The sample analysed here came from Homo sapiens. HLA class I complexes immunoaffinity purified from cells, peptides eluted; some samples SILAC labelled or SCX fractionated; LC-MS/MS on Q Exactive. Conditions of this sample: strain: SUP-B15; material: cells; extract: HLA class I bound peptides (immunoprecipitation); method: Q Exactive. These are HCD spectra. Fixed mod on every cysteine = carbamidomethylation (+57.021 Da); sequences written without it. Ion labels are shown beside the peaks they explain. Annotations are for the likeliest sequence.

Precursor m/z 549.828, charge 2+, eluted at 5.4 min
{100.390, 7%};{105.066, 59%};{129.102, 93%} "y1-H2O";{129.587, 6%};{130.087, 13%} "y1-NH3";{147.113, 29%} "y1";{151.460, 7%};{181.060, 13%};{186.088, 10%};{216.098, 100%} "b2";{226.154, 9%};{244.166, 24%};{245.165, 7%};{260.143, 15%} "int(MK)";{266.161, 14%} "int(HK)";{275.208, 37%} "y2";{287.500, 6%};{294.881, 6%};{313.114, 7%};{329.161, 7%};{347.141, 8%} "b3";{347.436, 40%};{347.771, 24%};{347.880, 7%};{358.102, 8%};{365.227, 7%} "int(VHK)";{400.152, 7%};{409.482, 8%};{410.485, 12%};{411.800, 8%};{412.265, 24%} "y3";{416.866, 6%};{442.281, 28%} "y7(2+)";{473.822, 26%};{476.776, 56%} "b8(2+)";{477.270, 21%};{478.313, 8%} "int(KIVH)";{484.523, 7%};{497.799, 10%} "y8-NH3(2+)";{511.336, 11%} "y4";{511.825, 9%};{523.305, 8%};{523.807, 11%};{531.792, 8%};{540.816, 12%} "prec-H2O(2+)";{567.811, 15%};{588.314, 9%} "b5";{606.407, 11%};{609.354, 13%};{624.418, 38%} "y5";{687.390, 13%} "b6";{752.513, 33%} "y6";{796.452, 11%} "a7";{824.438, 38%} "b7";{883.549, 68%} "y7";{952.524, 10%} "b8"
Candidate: SQMKIVHKK
Confidence: 99%
Mods: none
Matched intensity: 62%
Backbone bonds with an ion: 7 of 8